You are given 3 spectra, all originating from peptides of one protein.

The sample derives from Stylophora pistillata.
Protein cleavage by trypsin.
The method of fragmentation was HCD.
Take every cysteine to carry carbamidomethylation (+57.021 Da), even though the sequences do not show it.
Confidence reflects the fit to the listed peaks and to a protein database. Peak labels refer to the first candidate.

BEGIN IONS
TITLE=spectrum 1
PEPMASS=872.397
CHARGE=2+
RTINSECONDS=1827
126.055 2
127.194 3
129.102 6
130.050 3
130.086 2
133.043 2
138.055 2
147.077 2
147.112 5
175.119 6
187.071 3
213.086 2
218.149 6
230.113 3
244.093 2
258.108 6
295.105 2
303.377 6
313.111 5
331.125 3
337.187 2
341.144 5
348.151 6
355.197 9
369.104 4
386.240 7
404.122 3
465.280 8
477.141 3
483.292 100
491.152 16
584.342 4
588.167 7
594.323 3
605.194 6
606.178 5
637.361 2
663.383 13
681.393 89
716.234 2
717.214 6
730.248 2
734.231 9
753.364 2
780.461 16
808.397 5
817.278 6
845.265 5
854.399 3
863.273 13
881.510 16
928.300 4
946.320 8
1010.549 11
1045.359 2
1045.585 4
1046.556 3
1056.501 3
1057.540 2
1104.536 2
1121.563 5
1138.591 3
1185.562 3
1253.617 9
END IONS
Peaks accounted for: 129.102 -> y1-H2O+, 130.050 -> b1+, 130.086 -> y1-NH3+, 133.043 -> imm(C(cam)), 147.112 -> y1+, 218.149 -> y2+, 230.113 -> internal-QE-CO, 244.093 -> internal-DQ, 258.108 -> internal-QE, 313.111 -> b3-H2O+, 331.125 -> b3+, 337.187 -> internal-PPAA, 386.240 -> y4+, 404.122 -> internal-CDQ, 477.141 -> internal-SNCD, 483.292 -> y5+, 491.152 -> b4+, 584.342 -> y6+, 588.167 -> b5-H2O+, 606.178 -> b5+, 663.383 -> y7-H2O+, 681.393 -> y7+, 716.234 -> b6-H2O+, 717.214 -> b6-NH3+, 734.231 -> b6+, 780.461 -> y8+, 845.265 -> b7-H2O+, 863.273 -> b7+, 881.510 -> y9+, 946.320 -> b8-H2O+, 1010.549 -> y10+, 1121.563 -> y11-NH3+, 1138.591 -> y11+, 1253.617 -> y12+
Ranking: {"[+42.0106]-SSNCDQETVPTPPAAK": "99%"}

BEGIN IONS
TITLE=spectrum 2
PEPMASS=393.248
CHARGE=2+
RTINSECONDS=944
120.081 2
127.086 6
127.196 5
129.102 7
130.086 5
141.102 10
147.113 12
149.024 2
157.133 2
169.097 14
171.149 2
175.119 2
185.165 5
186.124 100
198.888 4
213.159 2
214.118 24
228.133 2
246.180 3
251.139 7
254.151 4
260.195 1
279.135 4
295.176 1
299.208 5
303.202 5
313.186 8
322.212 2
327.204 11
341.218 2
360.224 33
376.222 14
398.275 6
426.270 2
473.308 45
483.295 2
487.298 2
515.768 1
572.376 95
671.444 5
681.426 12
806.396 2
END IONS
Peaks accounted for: 129.102 -> y1-H2O+, 130.086 -> y1-NH3+, 147.113 -> y1+, 185.165 -> internal-VL-CO, 186.124 -> a2+, 213.159 -> internal-VL, 214.118 -> b2+, 228.133 -> internal-LGG, 246.180 -> y2+, 295.176 -> b3-H2O+, 303.202 -> y3+, 313.186 -> b3+, 327.204 -> internal-VLGG, 360.224 -> y4+, 398.275 -> a4+, 426.270 -> b4+, 473.308 -> y5+, 483.295 -> b5+, 572.376 -> y6+, 671.444 -> y7+
Ranking: {"NVVLGGVK": "99%"}

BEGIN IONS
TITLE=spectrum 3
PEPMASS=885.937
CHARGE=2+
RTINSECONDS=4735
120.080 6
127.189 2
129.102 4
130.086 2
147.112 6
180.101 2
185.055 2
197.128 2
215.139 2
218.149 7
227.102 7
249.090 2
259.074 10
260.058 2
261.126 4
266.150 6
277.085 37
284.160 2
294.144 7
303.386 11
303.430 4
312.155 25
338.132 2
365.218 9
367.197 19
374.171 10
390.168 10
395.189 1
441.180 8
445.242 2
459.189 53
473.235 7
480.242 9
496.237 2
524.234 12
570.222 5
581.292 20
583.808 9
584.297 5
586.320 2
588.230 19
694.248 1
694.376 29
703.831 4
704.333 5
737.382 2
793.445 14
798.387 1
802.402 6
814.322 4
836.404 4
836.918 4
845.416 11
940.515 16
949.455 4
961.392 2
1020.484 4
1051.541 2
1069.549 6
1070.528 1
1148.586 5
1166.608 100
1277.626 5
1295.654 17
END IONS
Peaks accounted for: 120.080 -> imm(F), 129.102 -> y1-H2O+, 130.086 -> y1-NH3+, 147.112 -> y1+, 197.128 -> internal-LT-H2O, 215.139 -> internal-LT, 218.149 -> y2+, 227.102 -> internal-EP, 249.090 -> internal-M[+15.9949]E-CO, 259.074 -> internal-M[+15.9949]E-H2O, 261.126 -> internal-LM[+15.9949], 277.085 -> internal-M[+15.9949]E, 312.155 -> b3-NH3+, 365.218 -> y3+, 374.171 -> internal-PEF, 390.168 -> internal-LM[+15.9949]E, 459.189 -> b4-NH3+, 473.235 -> internal-PEFV, 480.242 -> y4+, 581.292 -> y5+, 583.808 -> y10++, 586.320 -> internal-PEFVL, 588.230 -> b5-NH3+, 694.376 -> y6+, 793.445 -> y7+, 814.322 -> b7-NH3+, 940.515 -> y8+, 961.392 -> b8-NH3+, 1051.541 -> y9-H2O+, 1069.549 -> y9+, 1166.608 -> y10+, 1295.654 -> y11+
Ranking: {"QSLM[+15.9949]EPEFVLTDFAK": "99%"}

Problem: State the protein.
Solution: E1 ubiquitin-activating enzyme (UBA1, A0A2B4S6K8).